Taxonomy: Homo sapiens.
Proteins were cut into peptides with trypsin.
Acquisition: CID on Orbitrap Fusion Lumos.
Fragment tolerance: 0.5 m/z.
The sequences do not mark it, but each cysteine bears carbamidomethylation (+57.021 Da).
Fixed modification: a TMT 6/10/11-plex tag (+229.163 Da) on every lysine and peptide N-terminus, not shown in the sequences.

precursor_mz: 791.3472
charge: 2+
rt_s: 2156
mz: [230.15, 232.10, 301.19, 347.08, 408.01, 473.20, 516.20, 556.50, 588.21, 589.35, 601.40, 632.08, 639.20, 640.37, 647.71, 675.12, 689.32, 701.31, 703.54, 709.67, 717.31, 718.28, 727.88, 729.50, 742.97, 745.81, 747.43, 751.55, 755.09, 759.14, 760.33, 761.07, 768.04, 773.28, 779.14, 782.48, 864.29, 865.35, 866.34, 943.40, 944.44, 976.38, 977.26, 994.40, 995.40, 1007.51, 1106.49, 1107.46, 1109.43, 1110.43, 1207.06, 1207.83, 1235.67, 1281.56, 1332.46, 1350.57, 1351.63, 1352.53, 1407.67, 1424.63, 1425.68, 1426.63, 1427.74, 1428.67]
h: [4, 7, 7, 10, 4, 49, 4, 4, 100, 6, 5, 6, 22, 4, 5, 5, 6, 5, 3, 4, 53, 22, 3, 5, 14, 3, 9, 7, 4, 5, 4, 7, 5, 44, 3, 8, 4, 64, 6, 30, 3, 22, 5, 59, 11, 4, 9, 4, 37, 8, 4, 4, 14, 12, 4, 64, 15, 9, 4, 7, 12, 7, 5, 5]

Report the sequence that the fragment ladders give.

Precursor neutral mass is 1580.680 Da (m/z 791.3472, charge state 2+).

The y series is read from the C-terminus and starts from water plus a proton (19.018):
y2 232.10: +213.08 = maybe G + R, or N + V; order not shown
y3 347.08: +114.98 = D
y5 639.20: +292.12 = maybe E + Y; order not shown
y7 865.35: +226.15 = maybe E + P, or L/I + L/I; order not shown
y8 994.40: +129.05 = E
y9 1109.43: +115.03 = D
y11 1281.56: +172.13 = maybe A + T, or D + G; order not shown
Intact peptide (MH+) less the final y ion: 300.13 = A with the terminal +229.16

The b series goes from the N-terminus, and its starting value is a proton (1.007):
b1 301.19: +300.18 = A with the terminal +229.16
b3 473.20: +172.01 = maybe A + T, or D + G; order not shown
b4 588.21: +115.01 = D
b5 717.31: +129.10 = E
b7 943.40: +226.09 = maybe E + P, or L/I + L/I; order not shown
b8 1106.49: +163.09 = Y
b9 1235.67: +129.18 = E
b10 1350.57: +114.90 = D
b11 1407.67: +57.10 = G
What is left from the last b ion to MH+ less water: 156.01 = R

Result: A<gap 172.01>DE<gap 226.09>YEDGR, incomplete where a mass is shown.

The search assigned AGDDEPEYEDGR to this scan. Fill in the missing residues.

- GD: calculated 172.048, observed 172.01
- PE: calculated 226.095, observed 226.09
Whole peptide: calculated 1580.679 Da, measured 1580.680.

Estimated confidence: very strong, 99%
What each peak is:
* 232.10 = y2
* 301.19 = b1
* 347.08 = y3
* 473.20 = b3
* 588.21 = b4
* 589.35 = b4 M+1
* 639.20 = y5
* 640.37 = y5 M+1
* 689.32 = a5
* 717.31 = b5
* 718.28 = b5 M+1
* 782.48 = prec-H2O^2
* 865.35 = y7
* 866.34 = y7 M+1
* 943.40 = b7
* 944.44 = b7 M+1
* 976.38 = y8-H2O
* 977.26 = y8-H2O M+1
* 994.40 = y8
* 995.40 = y8 M+1
* 1106.49 = b8
* 1107.46 = b8 M+1
* 1109.43 = y9
* 1110.43 = y9 M+1
* 1235.67 = b9
* 1281.56 = y11
* 1332.46 = b10-H2O
* 1350.57 = b10
* 1351.63 = b10 M+1
* 1407.67 = b11